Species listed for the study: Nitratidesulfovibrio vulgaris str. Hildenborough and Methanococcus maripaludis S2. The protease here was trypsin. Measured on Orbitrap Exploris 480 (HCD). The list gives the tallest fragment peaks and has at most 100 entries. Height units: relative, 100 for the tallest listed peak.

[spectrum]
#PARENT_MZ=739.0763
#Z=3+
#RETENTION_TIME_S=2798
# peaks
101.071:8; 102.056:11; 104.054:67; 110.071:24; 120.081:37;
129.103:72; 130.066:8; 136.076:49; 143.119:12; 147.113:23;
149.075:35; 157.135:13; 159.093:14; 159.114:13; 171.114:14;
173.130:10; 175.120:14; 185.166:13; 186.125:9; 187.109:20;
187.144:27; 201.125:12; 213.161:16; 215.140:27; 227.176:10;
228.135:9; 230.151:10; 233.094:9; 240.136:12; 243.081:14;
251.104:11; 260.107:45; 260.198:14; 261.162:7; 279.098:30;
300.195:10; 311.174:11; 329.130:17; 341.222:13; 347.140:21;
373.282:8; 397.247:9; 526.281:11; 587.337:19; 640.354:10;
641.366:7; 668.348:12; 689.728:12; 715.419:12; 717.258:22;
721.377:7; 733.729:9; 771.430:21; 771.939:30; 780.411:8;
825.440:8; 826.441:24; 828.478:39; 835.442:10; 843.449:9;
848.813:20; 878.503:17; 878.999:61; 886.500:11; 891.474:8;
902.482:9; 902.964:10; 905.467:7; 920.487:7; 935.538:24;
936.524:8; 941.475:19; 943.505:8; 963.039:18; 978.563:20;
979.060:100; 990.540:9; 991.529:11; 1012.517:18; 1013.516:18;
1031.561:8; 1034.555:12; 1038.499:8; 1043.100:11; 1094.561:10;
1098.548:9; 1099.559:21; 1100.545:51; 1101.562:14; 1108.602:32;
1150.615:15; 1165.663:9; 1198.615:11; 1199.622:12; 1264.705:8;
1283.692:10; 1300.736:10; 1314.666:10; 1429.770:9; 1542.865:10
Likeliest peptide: MQSITILENVDDIRDVLLK
Certainty: fairly high
Chemical formula: C96H167N25O32S | Monoisotopic mass: 2214.1930 Da | Error: +6.4 ppm | Intensity explained: 24% | Bond coverage: 7 of 18 | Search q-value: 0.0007 | Neutral mass: 2214.207 Da | Residues the ladder does not order: M1-Q2, T5-I6, L7-V16
Explained peaks: Q immonium = 101.071 | E immonium = 102.056 | M immonium = 104.054 | y1-H2O = 129.103 | y1 = 147.113 | y3 2+ = 187.144 | b2-NH3 = 243.081 | b2 = 260.107 | y2 = 260.198 | b3-H2O = 329.130 | b3 = 347.140 | y3 = 373.282 | y11-H2O 2+ = 641.366 | y13 2+ = 771.430 | y15 2+ = 878.503 | y17 2+ = 978.563 | b9-H2O = 1012.517 | b9-NH3 = 1013.516